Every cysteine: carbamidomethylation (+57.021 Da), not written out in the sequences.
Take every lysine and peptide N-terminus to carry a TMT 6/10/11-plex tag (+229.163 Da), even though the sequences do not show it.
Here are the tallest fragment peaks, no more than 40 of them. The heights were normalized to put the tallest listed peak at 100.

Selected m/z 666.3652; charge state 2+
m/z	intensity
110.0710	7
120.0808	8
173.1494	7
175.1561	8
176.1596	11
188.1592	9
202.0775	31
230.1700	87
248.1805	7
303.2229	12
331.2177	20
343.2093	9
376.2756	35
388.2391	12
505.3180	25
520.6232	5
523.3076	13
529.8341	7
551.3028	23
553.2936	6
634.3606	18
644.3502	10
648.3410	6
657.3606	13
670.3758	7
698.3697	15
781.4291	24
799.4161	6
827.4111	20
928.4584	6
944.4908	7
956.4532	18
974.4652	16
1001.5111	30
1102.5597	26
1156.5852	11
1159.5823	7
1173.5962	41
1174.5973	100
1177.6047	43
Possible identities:
1) TGYFEEK	99%
Monoisotopic mass: 1330.7175 Da | Error: -1.2 ppm | Matched intensity: 52% | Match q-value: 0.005 | Neutral mass: 1330.716 Da | Residues whose order the peaks leave open: none
What each peak is: 120.08: imm(F), 230.17: whole tag, 303.22: a1+, 331.22: b1+, 376.28: y1+, 388.24: b2+, 505.32: y2+, 523.31: a3+, 551.30: b3+, 634.36: y3+, 657.36: precursor-H2O++, 670.38: a4+, 698.37: b4+, 781.43: y4+, 799.42: a5+, 827.41: b5+, 928.46: a6+, 944.49: y5+, 956.45: b6+, 1001.51: y6+

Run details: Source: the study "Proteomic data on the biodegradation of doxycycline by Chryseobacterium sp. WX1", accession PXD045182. Organism: Chryseobacterium sp. P567. Conditions of this sample: strain: WX1; material: cells; time: 24 h; medium: doxycycline degradation medium. Cleaved with trypsin. Spectra were acquired by HCD fragmentation; the instrument was Orbitrap Exploris 480.